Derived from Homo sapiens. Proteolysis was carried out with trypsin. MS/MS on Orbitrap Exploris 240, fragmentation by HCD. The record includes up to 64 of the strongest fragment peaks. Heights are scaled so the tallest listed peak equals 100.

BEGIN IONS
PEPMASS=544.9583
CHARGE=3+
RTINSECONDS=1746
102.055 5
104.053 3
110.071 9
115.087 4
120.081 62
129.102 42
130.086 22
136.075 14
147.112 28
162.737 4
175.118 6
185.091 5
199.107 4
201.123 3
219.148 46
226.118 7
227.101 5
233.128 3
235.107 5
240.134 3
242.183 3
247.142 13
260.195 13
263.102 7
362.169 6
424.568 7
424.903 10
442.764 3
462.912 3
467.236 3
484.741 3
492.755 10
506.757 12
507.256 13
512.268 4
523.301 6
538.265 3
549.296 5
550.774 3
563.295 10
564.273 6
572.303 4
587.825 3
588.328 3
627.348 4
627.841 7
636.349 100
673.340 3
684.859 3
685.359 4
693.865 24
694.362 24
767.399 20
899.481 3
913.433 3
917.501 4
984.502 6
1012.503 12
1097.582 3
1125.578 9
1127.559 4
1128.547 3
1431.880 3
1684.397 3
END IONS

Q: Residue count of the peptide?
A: A total of 14 residues.

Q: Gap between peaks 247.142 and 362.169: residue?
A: Measured gap 115.027 versus residue mass 115.027: a match to aspartate (D).

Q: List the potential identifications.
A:
* VFDPEKERESGVLK (99%)

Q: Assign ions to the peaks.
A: {"102.06": "imm(E)", "120.08": "imm(F)", "129.10": "y1-18", "130.09": "y1-17", "147.11": "y1", "199.11": "internal PE-28", "219.15": "a2", "227.10": "internal PE", "235.11": "internal FD-28", "242.18": "y2-18", "247.14": "b2", "260.20": "y2", "263.10": "internal FD", "362.17": "b3", "424.57": "y11^3", "424.90": "y11^3 13C", "462.91": "y12^3", "523.30": "y9^2", "587.83": "y10^2", "588.33": "y10^2 13C", "627.35": "y11-18^2", "627.84": "y11-17^2", "636.35": "y11^2", "684.86": "y12-18^2", "685.36": "y12-17^2", "693.87": "y12^2", "694.36": "y12^2 13C", "767.40": "y13^2", "899.48": "y8-18", "917.50": "y8"}